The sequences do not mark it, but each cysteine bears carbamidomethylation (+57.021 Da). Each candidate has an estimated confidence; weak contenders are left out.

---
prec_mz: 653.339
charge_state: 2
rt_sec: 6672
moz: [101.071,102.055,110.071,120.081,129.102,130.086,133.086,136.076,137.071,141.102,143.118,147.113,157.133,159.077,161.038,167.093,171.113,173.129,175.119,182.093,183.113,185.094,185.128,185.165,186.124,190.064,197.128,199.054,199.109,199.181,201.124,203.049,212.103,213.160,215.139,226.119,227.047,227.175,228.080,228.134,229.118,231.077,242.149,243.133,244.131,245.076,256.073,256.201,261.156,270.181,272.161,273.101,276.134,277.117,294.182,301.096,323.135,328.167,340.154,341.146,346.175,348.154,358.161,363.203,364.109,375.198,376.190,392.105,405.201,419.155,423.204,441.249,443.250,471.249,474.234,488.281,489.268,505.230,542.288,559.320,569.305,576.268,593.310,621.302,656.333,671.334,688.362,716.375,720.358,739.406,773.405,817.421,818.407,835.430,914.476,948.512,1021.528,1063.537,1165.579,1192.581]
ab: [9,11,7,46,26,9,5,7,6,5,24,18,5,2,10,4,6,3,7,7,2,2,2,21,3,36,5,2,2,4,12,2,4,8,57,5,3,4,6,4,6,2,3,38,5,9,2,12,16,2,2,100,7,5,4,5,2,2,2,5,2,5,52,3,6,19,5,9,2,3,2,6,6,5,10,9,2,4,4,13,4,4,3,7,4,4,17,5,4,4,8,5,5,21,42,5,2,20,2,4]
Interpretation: LEN(deam)LFEALNNK (99%)
Theoretical neutral mass: 1304.6612 Da
Intensity explained: 44%
Bonds covered: 10 of 10
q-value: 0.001
From protein: Caspase-14 (CASP14, P31944)
Protein positions: 105-115
Organism: Homo sapiens
Annotation:
ion	m/z
y_1	147.113
y_2	261.156
y_3	375.198
y_4	488.281
y_5	559.320
y_6	688.362
y_7	835.430
y_8	948.512
y_9	1063.537
y_10	1192.581
b_2	243.133
b_3	358.161
b_4	471.249
y_1-18	129.102
y_1-17	130.086
y_2-17	244.131
y_5-17	542.288
y_6-17	671.334
y_7-18	817.421
b_3-18	340.154
a_2	215.139
a_4	443.250
int. FEA	348.154
int. N(deam)LF	376.190
int. EN(deam)LF	505.230
Imm-E	102.055
Imm-F	120.081

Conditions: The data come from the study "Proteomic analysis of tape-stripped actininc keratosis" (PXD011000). The sample originates from Homo sapiens. The sample: material: skin stratum corneum (tape strip); clinical group: normal skin. Cleavage enzyme: trypsin. Instrument: Q Exactive; fragmentation: HCD.